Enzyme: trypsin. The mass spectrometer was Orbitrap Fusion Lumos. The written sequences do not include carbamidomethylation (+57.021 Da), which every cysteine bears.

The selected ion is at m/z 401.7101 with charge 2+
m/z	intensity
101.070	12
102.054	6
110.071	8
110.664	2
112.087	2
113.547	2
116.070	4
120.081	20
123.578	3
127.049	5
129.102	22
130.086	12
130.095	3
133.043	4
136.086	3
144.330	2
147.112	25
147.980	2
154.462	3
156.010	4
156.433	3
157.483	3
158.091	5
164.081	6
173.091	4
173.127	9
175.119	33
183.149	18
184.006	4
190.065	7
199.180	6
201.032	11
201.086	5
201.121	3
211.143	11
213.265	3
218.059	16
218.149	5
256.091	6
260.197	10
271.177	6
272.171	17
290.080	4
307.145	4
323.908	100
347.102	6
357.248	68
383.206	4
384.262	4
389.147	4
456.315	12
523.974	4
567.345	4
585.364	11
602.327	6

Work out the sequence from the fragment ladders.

The neutral mass of the precursor (m/z 401.7101, 2+) is 801.406 Da.

Take water plus a proton (19.018) as the start and read the y series from the C-terminus:
y1 147.112: +128.094 = K
y2 260.197: +113.085 = L/I
y3 357.248: +97.051 = P
y4 456.315: +99.067 = V
y5 585.364: +129.049 = E
Last y ion to whole peptide (MH+): 217.05 = a gap, perhaps C(+57.02) + G

b-ion series, N-terminus onward, starting at 1.007 (a proton):
b2 218.059: +217.052 = a gap, perhaps C(+57.02) + G
b3 347.102: +129.043 = E

Reading, N- to C-terminus: [gap 217.052]EVPLK (unresolved stretches are given as masses). Mass does not tell L from I, so L stands for either.

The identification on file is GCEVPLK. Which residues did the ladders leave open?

GC[+57.0215] weighs 217.052, for the gap of 217.052.
Total: 801.405 Da calculated, 801.406 Da from the precursor.

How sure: almost certain, 99%
Interpreted peaks: 102.054 (immonium E), 129.102 (y1-H2O), 130.086 (y1-NH3), 133.043 (immonium C(cam)), 147.112 (y1), 190.065 (a2), 218.059 (b2), 260.197 (y2), 347.102 (b3), 357.248 (y3), 389.147 (internal-CEV), 456.315 (y4), 567.345 (y5-H2O), 585.364 (y5)